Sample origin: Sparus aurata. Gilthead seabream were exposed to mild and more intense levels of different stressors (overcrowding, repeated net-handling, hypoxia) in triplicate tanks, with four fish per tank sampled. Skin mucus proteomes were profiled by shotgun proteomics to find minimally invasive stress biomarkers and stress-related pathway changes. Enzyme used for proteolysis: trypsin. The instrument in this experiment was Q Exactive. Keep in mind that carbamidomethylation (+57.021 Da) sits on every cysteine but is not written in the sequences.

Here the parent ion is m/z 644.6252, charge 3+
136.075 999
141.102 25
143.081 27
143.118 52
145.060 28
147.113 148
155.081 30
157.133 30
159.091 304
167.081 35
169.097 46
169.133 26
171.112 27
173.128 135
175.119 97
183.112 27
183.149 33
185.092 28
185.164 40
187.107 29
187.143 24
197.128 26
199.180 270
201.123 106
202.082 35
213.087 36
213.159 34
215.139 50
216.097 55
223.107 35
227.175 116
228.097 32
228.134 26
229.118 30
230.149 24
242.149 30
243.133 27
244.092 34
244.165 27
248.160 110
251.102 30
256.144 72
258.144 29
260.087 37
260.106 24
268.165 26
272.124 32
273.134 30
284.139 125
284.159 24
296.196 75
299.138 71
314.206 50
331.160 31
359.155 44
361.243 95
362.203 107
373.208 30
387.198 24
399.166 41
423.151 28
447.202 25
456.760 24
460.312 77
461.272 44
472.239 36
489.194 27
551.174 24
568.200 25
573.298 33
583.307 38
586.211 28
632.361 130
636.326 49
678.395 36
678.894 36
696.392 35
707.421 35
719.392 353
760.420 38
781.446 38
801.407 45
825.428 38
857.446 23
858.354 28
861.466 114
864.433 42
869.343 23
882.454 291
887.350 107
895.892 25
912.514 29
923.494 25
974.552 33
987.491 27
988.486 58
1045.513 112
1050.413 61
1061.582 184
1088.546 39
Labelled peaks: 147.113 y1 +K; 248.160 y2 +T; 361.243 y3 +L; 460.312 y4 +V; 632.361 y6 +GD; 719.392 y7 +S; 882.454 y8 +Y; 1045.513 y9 +Y; 145.060 b2 +GS; 489.194 b5 +TNE; 887.350 b8 +DPW; 1050.413 b9 +Y; 230.149 y2-H2O; 228.097 b3-H2O; 586.211 b6-H2O; 869.343 b8-H2O; 185.092 internal DP-CO; 185.164 internal VL-CO; 187.143 internal LT-CO; 197.128 internal LT-H2O; 213.087 internal DP; 213.159 internal VL; 215.139 internal LT; 216.097 internal TN; 223.107 internal YS-CO; 244.092 internal NE; 251.102 internal YS; 256.144 internal PW-CO; 260.087 internal SGD; 272.124 internal GDV; 284.139 internal PW; 296.196 internal VLT-H2O; 314.206 internal VLT; 359.155 internal SGDV; 399.166 internal DPW; 423.151 internal YSGD; 447.202 internal PWY; 136.075 immonium Y; 159.091 immonium W
Putative peptide: GSTNEDPWYYSGDVLTK
Confidence in the match: firm, 99%
Modifications: none; Elemental formula: C86H122N20O31; Error: -2.4 ppm; Intensity explained: 57%; Backbone bonds with an ion: 10 of 16; Neutral mass: 1930.854 Da